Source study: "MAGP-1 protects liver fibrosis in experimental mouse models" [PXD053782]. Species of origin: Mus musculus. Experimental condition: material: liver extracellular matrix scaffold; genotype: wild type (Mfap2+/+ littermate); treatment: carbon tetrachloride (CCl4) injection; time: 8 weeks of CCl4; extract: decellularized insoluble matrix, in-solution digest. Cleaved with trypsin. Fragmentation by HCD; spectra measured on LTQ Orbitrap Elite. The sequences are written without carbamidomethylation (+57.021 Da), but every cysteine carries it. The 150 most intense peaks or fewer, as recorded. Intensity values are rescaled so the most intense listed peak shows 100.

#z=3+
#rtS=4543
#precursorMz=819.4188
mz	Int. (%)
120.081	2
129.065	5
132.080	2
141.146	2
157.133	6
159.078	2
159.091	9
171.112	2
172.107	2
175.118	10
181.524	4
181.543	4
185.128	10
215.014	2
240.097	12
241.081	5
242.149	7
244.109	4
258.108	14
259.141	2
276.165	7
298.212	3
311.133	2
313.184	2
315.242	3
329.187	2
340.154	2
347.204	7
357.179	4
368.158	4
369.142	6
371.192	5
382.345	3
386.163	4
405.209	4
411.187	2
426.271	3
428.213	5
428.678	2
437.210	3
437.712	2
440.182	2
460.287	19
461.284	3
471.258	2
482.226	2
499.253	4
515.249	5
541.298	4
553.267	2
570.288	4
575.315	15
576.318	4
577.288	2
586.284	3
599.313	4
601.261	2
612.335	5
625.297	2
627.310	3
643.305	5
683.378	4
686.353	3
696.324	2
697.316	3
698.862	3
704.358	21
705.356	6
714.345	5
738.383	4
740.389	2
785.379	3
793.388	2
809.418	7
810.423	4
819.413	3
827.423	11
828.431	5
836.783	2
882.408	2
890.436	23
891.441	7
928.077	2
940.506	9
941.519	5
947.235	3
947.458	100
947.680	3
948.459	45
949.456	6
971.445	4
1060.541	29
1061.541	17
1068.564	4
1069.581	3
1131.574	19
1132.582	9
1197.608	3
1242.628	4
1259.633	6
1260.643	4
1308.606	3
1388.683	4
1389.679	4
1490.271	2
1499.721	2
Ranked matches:
#1 LALQDAASGLQEQAIGWEDLATR | very strong
Formula: C106H170N30O37
Precursor mass error: +0.1 ppm
Bonds covered: 20 of 22
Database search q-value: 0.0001
Source protein: Multimerin-2 (Mmrn2, A6H6E2)
Protein positions: 639-661
Species: Mus musculus
Precursor neutral mass: 2455.235 Da
Stretches of unproven order: L1-A2, S8-G9
What each peak is: 157.133: a2, 159.091: imm. W, 171.112: internal-GL, 175.118: y1, 185.128: b2, 240.097: internal-QE-18, 242.149: internal-LQ, 244.109: internal-GW, 258.108: internal-QE, 259.141: y2-17, 276.165: y2, 298.212: b3, 313.184: internal-ALQ, 347.204: y3, 357.179: internal-LQD, 368.158: internal-QEQ-18, 371.192: internal-LQE, 386.163: internal-QEQ, 426.271: b4, 428.213: internal-ALQD, 437.210: y7-17^2, 437.712: y7-17^2 M+1, 460.287: y4, 499.253: internal-LQEQ, 541.298: b5, 575.315: y5, 576.318: y5 M+1, 612.335: b6, 683.378: b7, 686.353: y6-18, 704.358: y6, 705.356: y6 M+1, 809.418: b9-18, 810.423: b9-18 M+1, 819.413: p^3, 827.423: b9, 828.431: b9 M+1, 890.436: y7, 891.441: y7 M+1, 940.506: b10, 947.458: y8, 948.459: y8 M+1, 949.456: y8 M+2, 1060.541: y9, 1061.541: y9 M+1, 1068.564: b11, 1131.574: y10, 1132.582: y10 M+1, 1197.608: b12, 1259.633: y11, 1260.643: y11 M+1, 1388.683: y12, 1389.679: y12 M+1, 1499.721: y13-17